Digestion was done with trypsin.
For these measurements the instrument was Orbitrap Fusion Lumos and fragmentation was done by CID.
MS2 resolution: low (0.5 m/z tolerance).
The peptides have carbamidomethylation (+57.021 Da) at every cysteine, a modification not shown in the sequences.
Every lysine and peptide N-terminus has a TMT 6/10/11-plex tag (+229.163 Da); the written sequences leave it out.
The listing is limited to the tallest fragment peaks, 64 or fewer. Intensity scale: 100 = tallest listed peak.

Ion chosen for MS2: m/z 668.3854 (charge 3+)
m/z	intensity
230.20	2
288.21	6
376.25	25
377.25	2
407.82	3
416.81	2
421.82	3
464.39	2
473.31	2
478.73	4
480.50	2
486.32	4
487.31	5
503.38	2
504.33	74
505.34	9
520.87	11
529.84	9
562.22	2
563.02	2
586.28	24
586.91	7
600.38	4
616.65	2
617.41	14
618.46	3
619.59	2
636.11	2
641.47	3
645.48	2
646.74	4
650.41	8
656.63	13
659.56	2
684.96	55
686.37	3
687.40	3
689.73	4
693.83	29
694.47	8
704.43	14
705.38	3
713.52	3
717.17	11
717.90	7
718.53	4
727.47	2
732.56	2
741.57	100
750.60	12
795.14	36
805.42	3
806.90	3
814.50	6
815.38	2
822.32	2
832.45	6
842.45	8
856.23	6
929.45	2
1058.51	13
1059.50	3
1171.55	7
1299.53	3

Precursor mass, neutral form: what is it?
The value is 2002.134 Da, the product of (m/z − 1.00728) and 3.

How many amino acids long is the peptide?
Residues: 13.

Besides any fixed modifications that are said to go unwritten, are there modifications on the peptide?
No reportable modification.

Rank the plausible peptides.
QLELESELQSLQK
Est. probability: 99%
Other candidates: none

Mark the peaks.
b11-H2O++ at 741.57 | y2 at 504.33 | b10-H2O++ at 684.96 | y1 at 376.25 | b8++ at 586.28 | y3 at 617.41 | y4 at 704.43 | b7 at 1058.51 | b11++ at 750.60 | b7-H2O++ at 520.87 | y2 isotope at 505.34 | b7++ at 529.84 | b9++ at 650.41 | b5 at 842.45 | b8 at 1171.55 | y5 at 832.45 | y2-NH3 at 487.31 | y2-H2O at 486.32 | b4 at 713.52 | b7 isotope at 1059.50 | b9 at 1299.53 | y4-NH3 at 687.40 | y4 isotope at 705.38 | b12-H2O++ at 805.42 | y4-H2O at 686.37 | b9-H2O++ at 641.47 | y3 isotope at 618.46 | y6++ at 473.31 | y1 isotope at 377.25 | y5++ at 416.81 | b6 at 929.45

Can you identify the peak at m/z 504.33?
The ion at m/z 504.33 is y2, corresponding to the last 2 residues (QK), charge 1+.

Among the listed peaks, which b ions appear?
b4, b5, b6, b7, b8, b9 and b11.